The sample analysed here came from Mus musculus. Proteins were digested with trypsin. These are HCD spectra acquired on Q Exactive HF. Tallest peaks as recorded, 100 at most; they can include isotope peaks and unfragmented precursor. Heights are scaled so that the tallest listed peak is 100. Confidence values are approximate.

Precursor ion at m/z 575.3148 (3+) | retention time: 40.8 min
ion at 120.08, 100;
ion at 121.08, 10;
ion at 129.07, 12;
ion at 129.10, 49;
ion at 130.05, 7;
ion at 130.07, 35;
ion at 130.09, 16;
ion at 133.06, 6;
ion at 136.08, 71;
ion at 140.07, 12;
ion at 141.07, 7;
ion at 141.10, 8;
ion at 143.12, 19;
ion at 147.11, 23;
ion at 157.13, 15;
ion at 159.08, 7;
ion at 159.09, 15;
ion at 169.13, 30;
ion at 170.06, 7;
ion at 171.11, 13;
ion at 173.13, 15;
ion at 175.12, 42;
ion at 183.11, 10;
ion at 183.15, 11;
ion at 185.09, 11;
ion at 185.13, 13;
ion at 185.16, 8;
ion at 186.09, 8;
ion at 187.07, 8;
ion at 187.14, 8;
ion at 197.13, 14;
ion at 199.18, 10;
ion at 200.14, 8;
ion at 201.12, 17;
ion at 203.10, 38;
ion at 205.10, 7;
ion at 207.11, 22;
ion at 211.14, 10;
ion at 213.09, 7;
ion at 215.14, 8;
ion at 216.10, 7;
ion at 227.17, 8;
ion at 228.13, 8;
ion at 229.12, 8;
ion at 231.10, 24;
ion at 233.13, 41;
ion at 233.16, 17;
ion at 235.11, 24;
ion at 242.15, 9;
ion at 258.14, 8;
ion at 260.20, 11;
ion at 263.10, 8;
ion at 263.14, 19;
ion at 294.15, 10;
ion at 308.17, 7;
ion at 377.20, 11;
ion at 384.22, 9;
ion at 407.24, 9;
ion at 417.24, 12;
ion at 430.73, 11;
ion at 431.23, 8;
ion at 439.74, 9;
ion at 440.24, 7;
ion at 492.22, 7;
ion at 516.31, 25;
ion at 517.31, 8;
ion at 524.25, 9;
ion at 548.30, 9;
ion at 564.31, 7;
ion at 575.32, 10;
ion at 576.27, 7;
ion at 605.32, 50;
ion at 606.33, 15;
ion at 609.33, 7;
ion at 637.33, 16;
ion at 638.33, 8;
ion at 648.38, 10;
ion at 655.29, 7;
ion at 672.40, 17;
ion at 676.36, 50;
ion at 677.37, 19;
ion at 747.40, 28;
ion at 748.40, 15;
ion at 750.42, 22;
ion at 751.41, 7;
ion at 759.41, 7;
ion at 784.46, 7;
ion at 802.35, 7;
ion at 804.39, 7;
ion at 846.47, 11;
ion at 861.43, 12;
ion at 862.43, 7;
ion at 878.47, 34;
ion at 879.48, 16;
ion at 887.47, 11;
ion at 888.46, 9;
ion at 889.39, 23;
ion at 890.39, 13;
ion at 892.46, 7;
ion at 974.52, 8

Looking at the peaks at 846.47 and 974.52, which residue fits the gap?
The peaks are 128.05 apart, matching glutamine (Q) with residue mass 128.06.

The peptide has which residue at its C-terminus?
Lysine (K).

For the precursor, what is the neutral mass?
M = (m/z − 1.00728) × 3 = 1722.923 Da.

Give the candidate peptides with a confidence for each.
TEVGHLIQVAAGSSNLK
Probability correct: 99%

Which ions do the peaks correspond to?
y1-H2O at 129.10, y1-NH3 at 130.09, y1 at 147.11, a2 at 203.10, b2-H2O at 213.09, AGS internal at 216.10, b2 at 231.10, VAA internal at 242.15, y2 at 260.20, VGH internal at 294.15, GHL internal at 308.17, VGHL internal at 407.24, b8-H2O(2+) at 430.73, b8-NH3(2+) at 431.23, b8(2+) at 439.74, b8(2+)+i at 440.24, b5 at 524.25, y5 at 548.30, y6 at 605.32, y6+i at 606.33, a6 at 609.33, b6 at 637.33, b6+i at 638.33, y7 at 676.36, y7+i at 677.37, y8 at 747.40, y8+i at 748.40, b7 at 750.42, b7+i at 751.41, y9 at 846.47, b8 at 878.47, b8+i at 879.48, y10 at 974.52

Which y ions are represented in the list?
y1, y2, y5, y6, y7, y8, y9 and y10.